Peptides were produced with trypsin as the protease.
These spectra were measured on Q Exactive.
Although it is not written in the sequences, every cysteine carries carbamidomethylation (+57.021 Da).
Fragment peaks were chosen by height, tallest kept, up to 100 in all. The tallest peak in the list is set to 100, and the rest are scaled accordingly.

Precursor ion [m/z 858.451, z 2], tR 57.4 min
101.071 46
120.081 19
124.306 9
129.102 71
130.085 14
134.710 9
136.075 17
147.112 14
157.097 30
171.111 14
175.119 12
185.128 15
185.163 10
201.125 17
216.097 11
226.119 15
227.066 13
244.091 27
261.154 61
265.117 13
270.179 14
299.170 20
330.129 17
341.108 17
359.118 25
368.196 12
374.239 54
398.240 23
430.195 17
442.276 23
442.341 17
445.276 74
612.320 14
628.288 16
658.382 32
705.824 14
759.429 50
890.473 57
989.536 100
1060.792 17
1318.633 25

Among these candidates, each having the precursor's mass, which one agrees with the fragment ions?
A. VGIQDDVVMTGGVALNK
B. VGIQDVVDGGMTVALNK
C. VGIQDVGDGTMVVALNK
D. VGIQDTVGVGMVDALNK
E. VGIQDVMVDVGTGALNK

Which one? A, VGIQDDVVMTGGVALNK. Per candidate, the matched b and y ions number 12 for A, 8 for B, 7 for C, 7 for D and 8 for E.

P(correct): 99%
Fragment matches:
- 147.112: y1
- 261.154: y2
- 374.239: y3
- 445.276: y4
- 658.382: y7
- 759.429: y8
- 890.473: y9
- 989.536: y10
- 157.097: b2
- 270.179: b3
- 398.240: b4
- 628.288: b6
- 130.085: y1-NH3
- 129.102: a2
- 171.111: internal GI
- 185.128: internal AL
- 216.097: internal TGG
- 244.091: internal QD
- 299.170: internal GIQ
- 330.129: internal DDV
- 359.118: internal QDD
- 101.071: imm Q